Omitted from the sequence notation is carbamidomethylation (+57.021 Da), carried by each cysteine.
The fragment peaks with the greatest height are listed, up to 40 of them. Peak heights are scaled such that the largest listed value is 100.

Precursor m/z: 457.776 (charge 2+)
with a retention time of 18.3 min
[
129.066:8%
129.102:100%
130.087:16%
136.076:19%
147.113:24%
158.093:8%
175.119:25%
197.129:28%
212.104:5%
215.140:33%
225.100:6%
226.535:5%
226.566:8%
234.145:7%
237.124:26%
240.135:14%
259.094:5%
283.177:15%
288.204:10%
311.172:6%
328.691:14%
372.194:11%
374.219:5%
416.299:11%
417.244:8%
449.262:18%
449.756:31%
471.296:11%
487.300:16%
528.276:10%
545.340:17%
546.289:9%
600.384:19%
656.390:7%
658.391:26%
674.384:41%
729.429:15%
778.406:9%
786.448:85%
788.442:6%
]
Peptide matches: {"KGEILQAR": 0.99}
Chemical formula: C39H71N13O12 | Monoisotopic mass: 913.5345 Da | Bonds covered: 6 of 7 | Protein match: FeS assembly ATPase SufC (Ferpe_1683, H9UDZ8) | Location: 152-159 | Observed mass: 913.537 Da | Residues whose order the peaks leave open: Q6-A7
Annotated peaks:
158.093,y1-NH3
175.119,y1
374.219,y3
449.262,p-NH3++
487.300,y4
600.384,y5
729.429,y6
786.448,y7

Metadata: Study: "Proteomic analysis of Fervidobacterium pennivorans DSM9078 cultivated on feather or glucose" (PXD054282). The sample analysed here came from Fervidobacterium pennivorans DSM 9078. Sample conditions: strain: DSM 9078; genome: CP003260. Enzymatic digestion was performed using trypsin. Source instrument: Orbitrap Exploris 480.